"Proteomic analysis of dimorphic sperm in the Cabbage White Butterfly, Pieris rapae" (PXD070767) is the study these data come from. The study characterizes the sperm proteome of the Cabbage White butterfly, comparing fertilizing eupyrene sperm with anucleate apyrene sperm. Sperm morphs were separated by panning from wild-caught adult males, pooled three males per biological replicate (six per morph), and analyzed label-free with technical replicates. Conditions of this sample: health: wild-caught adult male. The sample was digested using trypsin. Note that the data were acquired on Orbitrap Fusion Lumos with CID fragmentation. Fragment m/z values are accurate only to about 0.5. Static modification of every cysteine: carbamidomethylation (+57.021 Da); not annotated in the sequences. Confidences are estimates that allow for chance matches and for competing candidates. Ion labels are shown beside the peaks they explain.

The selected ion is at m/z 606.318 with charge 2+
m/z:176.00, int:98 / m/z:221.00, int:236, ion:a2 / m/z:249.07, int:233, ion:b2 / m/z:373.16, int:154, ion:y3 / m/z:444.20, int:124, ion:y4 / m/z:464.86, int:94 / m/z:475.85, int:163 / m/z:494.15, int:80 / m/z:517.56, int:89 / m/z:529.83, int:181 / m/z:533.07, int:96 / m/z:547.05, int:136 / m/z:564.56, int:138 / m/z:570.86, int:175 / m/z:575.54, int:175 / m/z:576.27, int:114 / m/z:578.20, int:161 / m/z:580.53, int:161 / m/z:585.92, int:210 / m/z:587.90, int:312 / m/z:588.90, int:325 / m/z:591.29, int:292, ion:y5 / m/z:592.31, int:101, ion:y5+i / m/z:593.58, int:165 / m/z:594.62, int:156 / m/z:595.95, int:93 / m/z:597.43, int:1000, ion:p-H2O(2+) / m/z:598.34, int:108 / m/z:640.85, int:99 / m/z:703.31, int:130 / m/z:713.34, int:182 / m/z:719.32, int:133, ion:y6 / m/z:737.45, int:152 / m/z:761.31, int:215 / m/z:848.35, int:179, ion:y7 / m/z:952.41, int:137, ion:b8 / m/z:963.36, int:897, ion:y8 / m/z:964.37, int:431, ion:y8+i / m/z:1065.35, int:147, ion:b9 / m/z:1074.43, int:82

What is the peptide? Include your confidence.
FTDEQFALLK (prob. 99%)

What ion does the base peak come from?
The annotation at m/z 597.43 is p-H2O(2+), which stands for the whole peptide after loss of water.

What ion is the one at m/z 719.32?
m/z 719.32 is due to y6, that is, the last 6 residues (QFALLK), charge 1+.

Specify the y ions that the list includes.
y3, y4, y5, y6, y7 and y8.